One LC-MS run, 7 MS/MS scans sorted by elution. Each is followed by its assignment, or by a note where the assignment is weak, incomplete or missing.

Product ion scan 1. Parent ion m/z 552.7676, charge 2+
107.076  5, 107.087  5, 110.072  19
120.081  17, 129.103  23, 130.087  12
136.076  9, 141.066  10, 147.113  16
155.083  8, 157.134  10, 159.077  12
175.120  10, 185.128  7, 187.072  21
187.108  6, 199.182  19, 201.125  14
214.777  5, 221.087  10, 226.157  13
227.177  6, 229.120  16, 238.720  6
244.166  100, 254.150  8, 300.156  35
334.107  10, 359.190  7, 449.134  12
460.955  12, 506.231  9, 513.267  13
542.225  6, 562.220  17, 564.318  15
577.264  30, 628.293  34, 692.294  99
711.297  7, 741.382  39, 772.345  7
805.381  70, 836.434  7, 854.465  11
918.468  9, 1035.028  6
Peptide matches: {"ADILDAM(+15.99)DPK": "99%"}
Modified residues: oxidation on M7 | Intensity explained: 75% | Bonds covered: 8 of 9 | Protein: Cytochrome c oxidase assembly factor 6 (COA6, Q3E846)
Interpreted peaks: 147.113 = y1; 244.166 = y2; 359.190 = y3; 506.231 = y4; 577.264 = y5; 692.294 = y6; 805.381 = y7; 918.468 = y8; 187.072 = b2; 300.156 = b3; 129.103 = y1-18; 130.087 = y1-17; 226.157 = y2-18; 513.267 = y5-64; 628.293 = y6-64; 741.382 = y7-64; 854.465 = y8-64; 159.077 = a2; 199.182 = internal IL-28; 201.125 = internal DI-28; 227.177 = internal IL; 229.120 = internal DI; 334.107 = internal DAM(+15.99); 449.134 = internal DAM(+15.99)D

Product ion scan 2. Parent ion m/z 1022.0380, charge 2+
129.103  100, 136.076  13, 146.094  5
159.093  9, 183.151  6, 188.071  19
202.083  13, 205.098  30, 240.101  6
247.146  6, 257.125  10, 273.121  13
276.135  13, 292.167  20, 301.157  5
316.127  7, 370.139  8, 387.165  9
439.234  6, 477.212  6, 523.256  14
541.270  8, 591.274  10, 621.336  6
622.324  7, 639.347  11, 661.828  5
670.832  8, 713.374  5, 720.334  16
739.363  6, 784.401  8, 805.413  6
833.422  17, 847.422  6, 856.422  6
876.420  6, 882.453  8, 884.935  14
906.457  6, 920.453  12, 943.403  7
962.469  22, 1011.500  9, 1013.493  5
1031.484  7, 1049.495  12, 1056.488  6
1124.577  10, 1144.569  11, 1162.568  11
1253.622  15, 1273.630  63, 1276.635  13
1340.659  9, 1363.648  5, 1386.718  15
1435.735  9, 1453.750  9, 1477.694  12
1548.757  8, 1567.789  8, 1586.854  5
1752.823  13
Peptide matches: {"QQSITVIPNSGLSEEEIAK": "60%"}
Interpreted peaks: 1273.630 = y12; 1386.718 = y13; 1586.854 = y15; 257.125 = b2; 129.103 = y1-18; 523.256 = y10-17(2+); 240.101 = b2-17; 439.234 = b4-18; 541.270 = b5-17; 639.347 = b6-18

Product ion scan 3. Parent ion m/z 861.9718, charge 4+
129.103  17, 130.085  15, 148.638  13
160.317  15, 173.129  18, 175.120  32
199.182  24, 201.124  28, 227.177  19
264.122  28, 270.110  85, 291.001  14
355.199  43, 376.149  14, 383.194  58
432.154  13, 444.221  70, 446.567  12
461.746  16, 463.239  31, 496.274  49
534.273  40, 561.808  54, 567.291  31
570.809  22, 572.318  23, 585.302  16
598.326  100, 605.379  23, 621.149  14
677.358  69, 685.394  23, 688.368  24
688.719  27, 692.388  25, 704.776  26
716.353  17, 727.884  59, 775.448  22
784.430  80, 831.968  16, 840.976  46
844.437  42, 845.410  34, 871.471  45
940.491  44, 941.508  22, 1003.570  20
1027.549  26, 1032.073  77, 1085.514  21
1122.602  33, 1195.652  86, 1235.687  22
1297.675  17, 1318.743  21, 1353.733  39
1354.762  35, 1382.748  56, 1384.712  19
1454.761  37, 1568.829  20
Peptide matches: {"ILQHISTM(+15.99)ISLEPGDIILTGTPAGVGELKPGDR": "99%"}
Modified residues: oxidation on M8 | Intensity explained: 67% | Bonds covered: 16 of 32 | Protein: Oxaloacetate tautomerase FMP41, mitochondrial (FMP41, P53889)
Interpreted peaks: 175.120 = y1; 444.221 = y4; 572.318 = y5; 685.394 = y6; 871.471 = y8; 1027.549 = y10; 1195.652 = y12; 598.326 = y12(2+); 1353.733 = y14; 677.358 = y14(2+); 1454.761 = y15; 727.884 = y15(2+); 784.430 = y16(2+); 840.976 = y17(2+); 1032.073 = y21(2+); 688.368 = y21(3+); 227.177 = b2; 605.379 = b5; 940.491 = b8; 570.809 = b10(2+); 1382.748 = b12; 831.968 = y17-18(2+); 775.448 = b7-18; 461.746 = b8-18(2+); 1122.602 = b10-18; 561.808 = b10-18(2+); 1235.687 = b11-18; 1318.743 = b12-64; 199.182 = a2; 173.129 = internal IS-28; 201.124 = internal IS; 270.110 = internal PGD; 383.194 = internal PGDI

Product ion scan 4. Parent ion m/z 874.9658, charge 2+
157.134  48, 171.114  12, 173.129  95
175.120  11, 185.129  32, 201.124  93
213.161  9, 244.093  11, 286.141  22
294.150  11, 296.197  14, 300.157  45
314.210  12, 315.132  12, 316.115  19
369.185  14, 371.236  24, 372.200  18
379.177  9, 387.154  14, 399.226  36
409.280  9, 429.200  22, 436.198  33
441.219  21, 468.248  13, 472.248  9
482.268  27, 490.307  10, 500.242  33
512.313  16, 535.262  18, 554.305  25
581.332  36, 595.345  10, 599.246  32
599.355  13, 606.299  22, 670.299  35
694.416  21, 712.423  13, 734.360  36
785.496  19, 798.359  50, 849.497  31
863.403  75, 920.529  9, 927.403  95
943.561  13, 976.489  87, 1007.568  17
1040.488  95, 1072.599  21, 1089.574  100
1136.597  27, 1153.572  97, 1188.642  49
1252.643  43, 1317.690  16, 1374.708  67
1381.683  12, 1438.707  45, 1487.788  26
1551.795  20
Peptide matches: {"AIEDAIESAPVVLFM(+15.99)K": "90%"}
Modified residues: oxidation on M15 | Intensity explained: 16% | Bonds covered: 10 of 15 | Protein: Monothiol glutaredoxin-5, mitochondrial (GRX5, Q02784)
Interpreted peaks: 294.150 = y2; 441.219 = y3; 554.305 = y4; 849.497 = y7; 920.529 = y8; 1007.568 = y9; 1136.597 = y10; 185.129 = b2; 429.200 = b4; 500.242 = b5; 490.307 = y4-64; 785.496 = y7-64; 943.561 = y9-64; 157.134 = a2

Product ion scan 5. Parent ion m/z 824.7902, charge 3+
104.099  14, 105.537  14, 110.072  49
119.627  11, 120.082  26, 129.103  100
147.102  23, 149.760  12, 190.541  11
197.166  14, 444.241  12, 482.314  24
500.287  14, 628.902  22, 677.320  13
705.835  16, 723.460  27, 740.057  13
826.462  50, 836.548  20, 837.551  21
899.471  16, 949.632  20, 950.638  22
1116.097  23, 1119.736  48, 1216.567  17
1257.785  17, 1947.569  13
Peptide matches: {"KISDINDDDSIHGLLIQLPLPR": "90%"}
Modified residues: none | Intensity explained: 47% | Bonds covered: 8 of 21 | Protein: C-1-tetrahydrofolate synthase, mitochondrial (MIS1, P09440)
Interpreted peaks: 482.314 = y4; 723.460 = y6; 836.548 = y7; 949.632 = y8; 1119.736 = y10; 628.902 = y11(2+); 1116.097 = y20(2+); 1216.567 = b11; 677.320 = b12(2+); 705.835 = b13(2+); 110.072 = imm(H); 837.551 = y7 13C; 950.638 = y8 13C

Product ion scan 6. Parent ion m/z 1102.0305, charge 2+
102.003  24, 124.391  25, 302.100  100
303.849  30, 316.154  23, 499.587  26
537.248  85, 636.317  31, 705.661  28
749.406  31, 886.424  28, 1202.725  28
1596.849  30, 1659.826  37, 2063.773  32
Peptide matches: {"DADIEPEDIDEVILVGGM(+15.99)TR": "90%"}
Modified residues: oxidation on M18 | Intensity explained: 56% | Bonds covered: 5 of 19 | Protein: Iron-sulfur cluster biogenesis chaperone, mitochondrial (SSQ1, Q05931)
Interpreted peaks: 537.248 = y5; 636.317 = y6; 749.406 = y7; 1659.826 = y15; 302.100 = b3; 886.424 = y16-17(2+)

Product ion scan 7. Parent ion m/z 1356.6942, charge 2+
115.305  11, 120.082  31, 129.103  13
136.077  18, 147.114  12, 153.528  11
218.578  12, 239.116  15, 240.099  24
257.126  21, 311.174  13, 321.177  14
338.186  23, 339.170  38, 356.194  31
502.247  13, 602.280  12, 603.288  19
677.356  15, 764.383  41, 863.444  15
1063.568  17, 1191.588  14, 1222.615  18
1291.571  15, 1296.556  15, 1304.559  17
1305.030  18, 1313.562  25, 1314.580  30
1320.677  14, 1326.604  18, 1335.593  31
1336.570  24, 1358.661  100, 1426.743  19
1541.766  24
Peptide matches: {"QQVYTPLTQIDFSQSLVSQLDSSK": "90%"}
Modified residues: none | Intensity explained: 43% | Bonds covered: 8 of 23 | Protein: MICOS complex subunit MIC19 (MIC19, P43594)
Interpreted peaks: 147.114 = y1; 321.177 = y3; 677.356 = y6; 764.383 = y7; 863.444 = y8; 1063.568 = y10; 257.126 = b2; 356.194 = b3; 129.103 = y1-18; 239.116 = b2-18; 240.099 = b2-17; 338.186 = b3-18; 339.170 = b3-17; 603.288 = b5-17; 120.082 = imm(F); 136.077 = imm(Y)

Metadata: The biological material was derived from Saccharomyces cerevisiae. Recorded for this sample: material: mitochondria; genotype: wild type; method: Orbitrap Exploris 480, DDA positive mode. enzyme=trypsin. How were the ions fragmented? By HCD.